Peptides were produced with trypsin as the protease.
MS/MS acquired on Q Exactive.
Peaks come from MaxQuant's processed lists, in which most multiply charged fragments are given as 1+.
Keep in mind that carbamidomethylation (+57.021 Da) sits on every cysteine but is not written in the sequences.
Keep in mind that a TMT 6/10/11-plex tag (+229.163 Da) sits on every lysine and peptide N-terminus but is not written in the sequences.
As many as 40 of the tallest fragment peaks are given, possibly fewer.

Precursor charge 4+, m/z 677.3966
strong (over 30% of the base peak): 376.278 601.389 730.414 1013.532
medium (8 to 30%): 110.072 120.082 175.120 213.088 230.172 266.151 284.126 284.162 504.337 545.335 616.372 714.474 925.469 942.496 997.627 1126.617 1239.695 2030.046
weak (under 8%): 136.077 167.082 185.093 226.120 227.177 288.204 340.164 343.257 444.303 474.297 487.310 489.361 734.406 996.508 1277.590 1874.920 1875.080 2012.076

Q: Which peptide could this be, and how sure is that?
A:
1. LMAANPDAILIAGAGTPSVLPQK [99%]

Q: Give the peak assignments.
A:
m/z 167.082: PS-H2O internal
m/z 185.093: PS internal
m/z 213.088: PD internal
m/z 226.120: PQ internal
m/z 227.177: IL internal
m/z 230.172: cleaved tag
m/z 266.151: PSV-H2O internal
m/z 284.126: PDA internal
m/z 284.162: PSV internal
m/z 343.257: b1
m/z 376.278: y1
m/z 474.297: b2
m/z 487.310: y2-NH3
m/z 504.337: y2
m/z 545.335: b3
m/z 601.389: y3
m/z 616.372: b4
m/z 714.474: y4
m/z 730.414: b5
m/z 925.469: b7-NH3
m/z 942.496: b7
m/z 996.508: b8-NH3
m/z 997.627: y7
m/z 1013.532: b8
m/z 1126.617: b9
m/z 1239.695: b10

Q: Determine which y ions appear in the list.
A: y1, y2, y3, y4 and y7.

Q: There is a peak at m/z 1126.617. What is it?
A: m/z 1126.617 is identified as b9, representing the first 9 residues (LMAANPDAI), charge 1+.

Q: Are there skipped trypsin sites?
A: The peptide contains none.